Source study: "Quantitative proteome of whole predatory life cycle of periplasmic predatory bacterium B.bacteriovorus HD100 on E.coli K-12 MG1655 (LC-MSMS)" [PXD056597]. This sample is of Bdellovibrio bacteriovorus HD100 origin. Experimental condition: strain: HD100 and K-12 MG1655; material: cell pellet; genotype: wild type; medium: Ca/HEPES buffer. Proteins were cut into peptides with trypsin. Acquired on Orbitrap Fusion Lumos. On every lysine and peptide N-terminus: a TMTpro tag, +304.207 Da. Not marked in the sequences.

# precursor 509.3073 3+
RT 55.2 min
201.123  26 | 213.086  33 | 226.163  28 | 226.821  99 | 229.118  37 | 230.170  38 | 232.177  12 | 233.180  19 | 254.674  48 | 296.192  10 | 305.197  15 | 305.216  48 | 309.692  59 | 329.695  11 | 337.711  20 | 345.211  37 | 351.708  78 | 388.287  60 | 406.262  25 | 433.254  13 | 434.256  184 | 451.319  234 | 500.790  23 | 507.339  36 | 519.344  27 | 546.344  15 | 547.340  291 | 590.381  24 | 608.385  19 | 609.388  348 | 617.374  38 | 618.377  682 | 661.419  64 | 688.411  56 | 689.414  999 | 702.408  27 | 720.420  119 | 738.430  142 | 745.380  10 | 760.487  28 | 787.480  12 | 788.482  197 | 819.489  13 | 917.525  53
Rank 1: EIAAVETGK - 0.99
Modified residues: only the fixed ones; Molecular formula: C55[13C]14H118N12[15N]4O21; Mass error: -0.5 ppm; Matched intensity: 84%; Backbone bonds with an ion: 8 of 8; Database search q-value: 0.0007; Neutral mass: 1524.900 Da; Residues the ladder does not order: none
Peak labels:
689.414 b4
618.377 b3
609.388 y3
547.340 b2
451.319 y1
788.482 b5
434.256 b1
738.430 y4
720.420 y4-18
661.419 a4
917.525 b6
254.674 y2^2+
305.216 intact tag
229.118 int(VE)
226.163 y1^2+
760.487 a5
519.344 a2
201.123 int(VE-28)
406.262 a1
590.381 a3
305.197 y3^2+
819.489 y5-18
296.192 y3-18^2+